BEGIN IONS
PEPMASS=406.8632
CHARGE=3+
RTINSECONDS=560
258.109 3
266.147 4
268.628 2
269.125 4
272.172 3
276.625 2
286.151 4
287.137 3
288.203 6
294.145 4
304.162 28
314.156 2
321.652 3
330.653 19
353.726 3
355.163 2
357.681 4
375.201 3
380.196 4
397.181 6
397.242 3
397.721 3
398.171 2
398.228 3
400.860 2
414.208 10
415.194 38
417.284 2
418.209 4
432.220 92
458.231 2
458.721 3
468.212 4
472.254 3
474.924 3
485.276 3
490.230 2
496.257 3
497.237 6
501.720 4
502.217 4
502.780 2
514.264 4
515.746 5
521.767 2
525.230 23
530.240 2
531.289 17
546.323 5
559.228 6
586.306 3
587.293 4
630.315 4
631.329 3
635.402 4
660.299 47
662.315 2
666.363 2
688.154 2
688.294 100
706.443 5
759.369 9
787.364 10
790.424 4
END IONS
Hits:
1. WVGESEENLR [0.55]
Peaks accounted for:
688.294: b6
660.299: a6
531.289: y4
288.203: y2
286.151: b2
514.264: y4-NH3
266.147: y4 2+
400.860: precursor-H2O 3+

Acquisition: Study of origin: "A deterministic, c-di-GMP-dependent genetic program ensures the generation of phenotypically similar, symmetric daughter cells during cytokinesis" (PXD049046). The sample under study is from Myxococcus xanthus. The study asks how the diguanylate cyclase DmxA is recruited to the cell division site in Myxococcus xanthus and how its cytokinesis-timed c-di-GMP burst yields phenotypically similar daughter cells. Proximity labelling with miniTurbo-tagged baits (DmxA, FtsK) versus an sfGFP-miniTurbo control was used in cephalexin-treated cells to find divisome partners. Recorded for this sample: material: cells; treatment: biotin 100 µM and cephalexin 35 µg/ml; time: 4 h; medium: 1% CTT liquid medium; extract: streptavidin enrichment of biotinylated proteins, on-bead tryptic digest. Enzymatic digestion was performed using trypsin. Run on Orbitrap Exploris 480, fragmented with HCD.